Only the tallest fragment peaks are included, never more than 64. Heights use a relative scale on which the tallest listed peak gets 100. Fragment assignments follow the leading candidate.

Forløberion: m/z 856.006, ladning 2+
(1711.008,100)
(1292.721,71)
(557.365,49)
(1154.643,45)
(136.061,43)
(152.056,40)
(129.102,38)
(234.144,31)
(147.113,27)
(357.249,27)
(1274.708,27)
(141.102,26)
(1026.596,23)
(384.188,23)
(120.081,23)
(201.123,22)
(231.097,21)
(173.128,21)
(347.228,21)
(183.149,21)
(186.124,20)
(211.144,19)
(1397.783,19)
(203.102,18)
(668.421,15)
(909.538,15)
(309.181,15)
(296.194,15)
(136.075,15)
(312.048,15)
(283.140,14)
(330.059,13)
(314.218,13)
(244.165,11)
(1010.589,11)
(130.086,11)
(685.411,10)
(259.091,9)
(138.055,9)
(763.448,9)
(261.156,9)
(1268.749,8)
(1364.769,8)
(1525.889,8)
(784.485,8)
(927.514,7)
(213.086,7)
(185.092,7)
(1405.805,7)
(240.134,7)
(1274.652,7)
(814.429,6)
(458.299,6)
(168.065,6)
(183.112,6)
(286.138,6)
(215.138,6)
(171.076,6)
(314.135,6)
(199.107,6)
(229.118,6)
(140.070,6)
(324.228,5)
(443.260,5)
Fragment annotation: 147.113 is y1; 234.144 is y2; 347.228 is y3; 557.365 is y5; 784.485 is y7; 1268.749 is y11; 1397.783 is y12; 1525.889 is y13; 763.448 is y13 2+; 186.124 is b1; 314.218 is b2; 443.260 is b3; 814.429 is b6; 927.514 is b7; 1154.643 is b9; 1364.769 is b11; 129.102 is y1-H2O; 130.086 is y1-NH3; 1711.008 is precursor; 324.228 is internal PII
What it could be:
  [Carbamidomethyl]-KKELEEIVQPIISK	60%
  K[Carbamidomethyl]KELEEIVQPIISK	30%
Localization is not certain.

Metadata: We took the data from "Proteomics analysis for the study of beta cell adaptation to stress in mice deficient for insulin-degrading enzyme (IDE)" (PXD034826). Sample origin: Mus musculus. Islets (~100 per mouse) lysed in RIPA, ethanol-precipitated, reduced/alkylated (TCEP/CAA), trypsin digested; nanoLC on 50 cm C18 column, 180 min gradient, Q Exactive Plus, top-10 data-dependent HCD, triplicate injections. Sample details: strain: NOD; material: pancreatic islets. Cleavage enzyme: trypsin. Charge deconvolution was applied to those fragments whose charge was readable.